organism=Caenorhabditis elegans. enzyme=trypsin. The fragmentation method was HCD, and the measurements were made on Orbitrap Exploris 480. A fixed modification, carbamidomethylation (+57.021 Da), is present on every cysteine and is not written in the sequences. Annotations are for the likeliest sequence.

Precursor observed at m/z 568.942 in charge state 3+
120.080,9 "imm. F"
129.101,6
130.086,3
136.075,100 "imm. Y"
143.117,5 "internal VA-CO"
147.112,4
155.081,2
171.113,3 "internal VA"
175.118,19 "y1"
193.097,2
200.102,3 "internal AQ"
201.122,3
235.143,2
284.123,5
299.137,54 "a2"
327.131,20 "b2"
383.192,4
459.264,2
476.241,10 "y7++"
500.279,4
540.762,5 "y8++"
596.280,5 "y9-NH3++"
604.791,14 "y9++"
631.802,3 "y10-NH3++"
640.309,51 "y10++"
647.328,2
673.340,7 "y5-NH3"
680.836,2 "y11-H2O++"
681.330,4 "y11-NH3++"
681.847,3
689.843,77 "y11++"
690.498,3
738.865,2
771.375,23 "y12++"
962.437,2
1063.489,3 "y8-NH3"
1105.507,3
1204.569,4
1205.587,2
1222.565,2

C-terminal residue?
The residue is arginine (R).

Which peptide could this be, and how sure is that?
YYVAQENFPFRDR
Probability: 0.99
Also possible: n/a